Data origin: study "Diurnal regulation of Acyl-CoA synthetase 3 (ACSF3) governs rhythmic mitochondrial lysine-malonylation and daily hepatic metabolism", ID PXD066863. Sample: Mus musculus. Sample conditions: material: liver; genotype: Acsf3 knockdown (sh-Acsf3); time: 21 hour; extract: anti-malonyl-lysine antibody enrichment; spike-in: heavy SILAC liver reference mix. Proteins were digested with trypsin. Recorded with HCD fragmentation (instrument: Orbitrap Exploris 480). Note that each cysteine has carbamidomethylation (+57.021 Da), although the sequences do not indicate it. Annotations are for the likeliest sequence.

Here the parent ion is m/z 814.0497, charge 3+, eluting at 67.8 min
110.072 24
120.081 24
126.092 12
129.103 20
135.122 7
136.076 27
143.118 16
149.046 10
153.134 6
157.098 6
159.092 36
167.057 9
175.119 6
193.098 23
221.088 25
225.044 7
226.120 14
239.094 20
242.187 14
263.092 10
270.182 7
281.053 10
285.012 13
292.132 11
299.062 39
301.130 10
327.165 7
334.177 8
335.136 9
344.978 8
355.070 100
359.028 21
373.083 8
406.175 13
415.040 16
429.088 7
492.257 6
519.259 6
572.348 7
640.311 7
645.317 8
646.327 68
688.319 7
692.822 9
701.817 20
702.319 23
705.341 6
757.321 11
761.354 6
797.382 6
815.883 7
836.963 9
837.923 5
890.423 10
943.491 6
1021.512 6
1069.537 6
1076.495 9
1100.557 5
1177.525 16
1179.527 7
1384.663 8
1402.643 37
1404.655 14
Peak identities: 153.134 y1 | 492.257 y4 | 646.327 y6 | 761.354 y7 | 1177.525 y10 | 1402.643 y12 | 701.817 y12^2+ | 334.177 b3 | 135.122 y1-H2O | 692.822 y12-H2O^2+ | 193.098 a2 | 292.132 internal-YGA | 327.165 internal-PQT | 335.136 internal-NYG | 406.175 internal-NYGA | 757.321 internal-PQTWED | 110.072 imm. H | 136.076 imm. Y | 159.092 imm. W | 702.319 y12^2+ isotope
Rank 1: GYIWNYGAIPQTWEDPGHSDK[+6.0201], highly likely, 90%
Mods: a heavy SILAC label on K21
Bond coverage: 7 of 20
Order taken from the database: G1-I3, W4-I9, P10-Q11, T12-E14, P16-G17, H18-D20